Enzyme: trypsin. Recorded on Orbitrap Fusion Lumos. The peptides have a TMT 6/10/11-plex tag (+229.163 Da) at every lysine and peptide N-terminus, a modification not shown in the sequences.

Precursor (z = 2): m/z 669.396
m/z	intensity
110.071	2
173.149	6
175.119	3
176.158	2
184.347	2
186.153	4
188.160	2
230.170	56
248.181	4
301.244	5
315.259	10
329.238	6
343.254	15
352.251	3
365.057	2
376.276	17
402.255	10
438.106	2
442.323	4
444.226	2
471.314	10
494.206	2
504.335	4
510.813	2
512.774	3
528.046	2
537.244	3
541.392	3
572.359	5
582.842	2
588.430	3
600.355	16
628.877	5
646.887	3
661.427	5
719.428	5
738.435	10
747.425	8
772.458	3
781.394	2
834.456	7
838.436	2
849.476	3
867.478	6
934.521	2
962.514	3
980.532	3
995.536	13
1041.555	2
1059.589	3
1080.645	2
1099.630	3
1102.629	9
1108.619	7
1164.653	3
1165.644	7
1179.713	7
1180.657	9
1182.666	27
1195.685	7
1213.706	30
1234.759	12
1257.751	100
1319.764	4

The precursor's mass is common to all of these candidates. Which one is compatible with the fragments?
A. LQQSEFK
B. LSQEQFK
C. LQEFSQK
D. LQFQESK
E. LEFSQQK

C fits best.

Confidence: 99%
Fragment assignments: 230.170 -> cleaved tag, 376.276 -> y1+, 600.355 -> b3+, 343.254 -> b1+, 995.536 -> y6+, 315.259 -> a1+, 738.435 -> y4+, 471.314 -> b2+, 747.425 -> b4+, 834.456 -> b5+, 867.478 -> y5+, 719.428 -> a4+, 572.359 -> a3+, 504.335 -> y2+, 962.514 -> b6+, 934.521 -> a6+